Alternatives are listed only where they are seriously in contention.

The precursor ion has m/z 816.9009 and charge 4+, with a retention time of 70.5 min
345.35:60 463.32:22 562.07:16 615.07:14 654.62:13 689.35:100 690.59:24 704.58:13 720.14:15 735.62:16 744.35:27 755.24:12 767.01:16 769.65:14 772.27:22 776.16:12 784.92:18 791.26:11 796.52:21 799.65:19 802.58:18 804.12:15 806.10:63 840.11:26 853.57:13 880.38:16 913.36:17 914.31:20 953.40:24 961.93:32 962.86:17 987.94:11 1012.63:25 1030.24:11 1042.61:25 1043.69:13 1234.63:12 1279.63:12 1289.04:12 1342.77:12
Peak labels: 463.32 -> y2 +SK[+229.1629]; 689.35 -> y4 +PE; 345.35 -> y4++; 784.92 -> y12++; 961.93 -> y16++; 1042.61 -> b7; 615.07 -> b9++ +GE; 1342.77 -> b10 +N; 1030.24 -> b17++; 840.11 -> b14-H2O++; 1279.63 -> b22-H2O++; 1043.69 -> b7 M+1
First choice: [+229.1629]-LQAELEEGENPVSAFQSDGTDEPESK[+229.1629] (prob. 0.60)
Neutral mass: 3263.574 Da

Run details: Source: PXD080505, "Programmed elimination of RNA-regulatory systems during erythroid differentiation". Organisms in this study: Homo sapiens and Mus musculus. The sample: material: sorted blood reticulocytes; method: TMT multiplexed, SPS-MS3 with FAIMS; fraction: BPRP fraction 05. Peptides were generated by digestion with trypsin. Peptide fragmentation: CID. Low-resolution MS/MS; allow 0.5 m/z on fragment masses.